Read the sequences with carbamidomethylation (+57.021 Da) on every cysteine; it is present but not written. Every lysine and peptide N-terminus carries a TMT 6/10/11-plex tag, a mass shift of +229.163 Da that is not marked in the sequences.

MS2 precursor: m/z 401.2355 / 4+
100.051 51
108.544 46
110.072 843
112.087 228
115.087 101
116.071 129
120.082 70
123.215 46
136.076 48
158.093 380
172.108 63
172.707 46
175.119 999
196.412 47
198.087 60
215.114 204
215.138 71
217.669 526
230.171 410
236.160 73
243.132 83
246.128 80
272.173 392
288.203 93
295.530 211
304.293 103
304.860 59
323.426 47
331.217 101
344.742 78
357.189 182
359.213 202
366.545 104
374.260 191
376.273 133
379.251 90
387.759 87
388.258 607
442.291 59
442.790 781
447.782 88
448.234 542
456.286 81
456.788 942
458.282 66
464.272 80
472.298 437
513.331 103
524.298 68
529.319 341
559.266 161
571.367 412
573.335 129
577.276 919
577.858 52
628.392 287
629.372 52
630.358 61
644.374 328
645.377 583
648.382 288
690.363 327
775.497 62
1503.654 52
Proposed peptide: KTSHLECIR - almost certain, 99%
Mods: only the fixed ones | Calculated mass: 1600.9125 Da | Error: +0.3 ppm | Explained intensity: 49% | Neutral mass: 1600.913 Da | Residues whose order the peaks leave open: K1-T2
Ion assignments:
- y1, 175.12
- b4++, 456.79
- y4, 577.28
- immonium H, 110.07
- b3++, 388.26
- y3, 448.23
- intact tag, 230.17
- y1-NH3, 158.09
- y5, 690.36
- immonium R-NH3, 112.09
- y4-H2O, 559.27
- b5++, 513.33
- y2, 288.20
- b3-H2O++, 379.25
- b4-H2O++, 447.78
- int(LE), 243.13
- b2++, 344.74
- int(LE-CO), 215.14
- b4+++, 304.86
- b6++, 577.86

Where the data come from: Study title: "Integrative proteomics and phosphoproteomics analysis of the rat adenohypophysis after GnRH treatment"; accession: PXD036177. Sample: Rattus norvegicus. Protein cleavage by trypsin. MS instrument: Q Exactive HF | fragmentation: HCD.